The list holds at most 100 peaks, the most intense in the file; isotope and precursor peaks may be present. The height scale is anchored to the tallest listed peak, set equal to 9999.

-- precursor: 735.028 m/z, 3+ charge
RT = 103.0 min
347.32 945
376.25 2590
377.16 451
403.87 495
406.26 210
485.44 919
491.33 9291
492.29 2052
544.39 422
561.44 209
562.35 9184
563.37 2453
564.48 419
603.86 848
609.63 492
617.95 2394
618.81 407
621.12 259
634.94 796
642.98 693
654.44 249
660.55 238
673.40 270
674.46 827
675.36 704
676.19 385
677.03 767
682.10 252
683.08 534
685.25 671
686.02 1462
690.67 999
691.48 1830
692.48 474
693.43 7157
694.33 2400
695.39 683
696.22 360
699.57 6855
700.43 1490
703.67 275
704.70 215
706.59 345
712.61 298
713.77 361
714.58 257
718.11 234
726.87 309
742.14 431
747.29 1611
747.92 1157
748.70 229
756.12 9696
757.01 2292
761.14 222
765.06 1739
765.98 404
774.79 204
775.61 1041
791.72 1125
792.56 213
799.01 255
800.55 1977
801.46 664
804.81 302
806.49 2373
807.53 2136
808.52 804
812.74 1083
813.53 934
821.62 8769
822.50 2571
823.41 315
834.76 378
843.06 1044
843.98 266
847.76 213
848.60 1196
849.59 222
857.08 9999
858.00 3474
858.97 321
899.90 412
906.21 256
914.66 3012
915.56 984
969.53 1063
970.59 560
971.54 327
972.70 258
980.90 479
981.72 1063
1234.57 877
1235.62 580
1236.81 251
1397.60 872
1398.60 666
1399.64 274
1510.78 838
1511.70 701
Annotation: 376.25 is y1; 491.33 is y2; 562.35 is y3; 693.43 is y4; 347.32 is y4^2+; 806.49 is y5; 969.53 is y6; 485.44 is y6^2+; 660.55 is y9^2+; 761.14 is y11^2+; 980.90 is y14^2+; 406.26 is b3; 1234.57 is b10; 617.95 is b10^2+; 1397.60 is b11; 699.57 is b11^2+; 1510.78 is b12; 756.12 is b12^2+; 821.62 is b13^2+; 857.08 is b14^2+; 914.66 is b15^2+; 544.39 is y3-H2O; 377.16 is y1 isotope; 563.37 is y3 isotope; 694.33 is y4 isotope; 970.59 is y6 isotope; 1235.62 is b10 isotope; 1398.60 is b11 isotope; 1511.70 is b12 isotope
Assignment: LEYNYNSHNVYIMADK[TMT6plex]
Confidence in the match: confident
PTMs: a TMT 6/10/11-plex tag on K16
Formula: C96[13C]4H148N23[15N]O30S
Explained intensity: 62%
Bond coverage: 10 of 15
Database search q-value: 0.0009

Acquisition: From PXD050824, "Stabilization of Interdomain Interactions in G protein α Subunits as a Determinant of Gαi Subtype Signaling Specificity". The biological source of the sample is Homo sapiens. Proteolysis was carried out with trypsin. Measured on Orbitrap Fusion (CID). Fragment masses are of low resolution, good to about 0.5 m/z.